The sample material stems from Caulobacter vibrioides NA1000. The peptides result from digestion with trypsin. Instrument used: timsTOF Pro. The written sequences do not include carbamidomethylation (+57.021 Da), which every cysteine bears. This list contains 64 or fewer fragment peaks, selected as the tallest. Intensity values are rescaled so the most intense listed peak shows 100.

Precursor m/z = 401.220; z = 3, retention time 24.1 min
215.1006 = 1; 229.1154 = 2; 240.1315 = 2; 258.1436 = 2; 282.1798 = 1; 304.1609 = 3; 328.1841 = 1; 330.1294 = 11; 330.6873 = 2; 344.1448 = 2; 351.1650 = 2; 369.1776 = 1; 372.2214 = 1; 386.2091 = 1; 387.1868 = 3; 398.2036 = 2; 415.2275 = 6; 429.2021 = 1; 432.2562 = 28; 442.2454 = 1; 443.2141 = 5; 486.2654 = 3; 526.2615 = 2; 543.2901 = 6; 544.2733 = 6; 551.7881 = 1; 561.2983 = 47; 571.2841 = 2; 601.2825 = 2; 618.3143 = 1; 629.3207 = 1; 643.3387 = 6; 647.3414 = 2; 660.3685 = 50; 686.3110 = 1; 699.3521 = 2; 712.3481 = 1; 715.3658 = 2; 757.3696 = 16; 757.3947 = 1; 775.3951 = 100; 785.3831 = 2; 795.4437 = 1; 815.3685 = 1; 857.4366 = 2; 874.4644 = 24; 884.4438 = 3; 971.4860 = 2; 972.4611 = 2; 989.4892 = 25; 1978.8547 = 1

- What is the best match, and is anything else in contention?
  VLDVDVEKER
Posterior probability: 99%
Other contenders: none found

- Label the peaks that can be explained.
  215.1006	internal-DV
258.1436	internal-EK
304.1609	y2
328.1841	b3
330.1294	internal-DVD
330.6873	y5^2
344.1448	internal-DVE
369.1776	internal-EKE-H2O
387.1868	internal-EKE
415.2275	y3-NH3
432.2562	y3
443.2141	internal-LDVD
543.2901	y4-H2O
544.2733	y4-NH3
551.7881	y9^2
561.2983	y4
643.3387	y5-NH3
660.3685	y5
775.3951	y6
857.4366	y7-NH3
874.4644	y7
971.4860	y8-H2O
972.4611	y8-NH3
989.4892	y8

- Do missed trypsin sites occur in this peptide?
  Yes, 1; the enzyme did not cut after K8.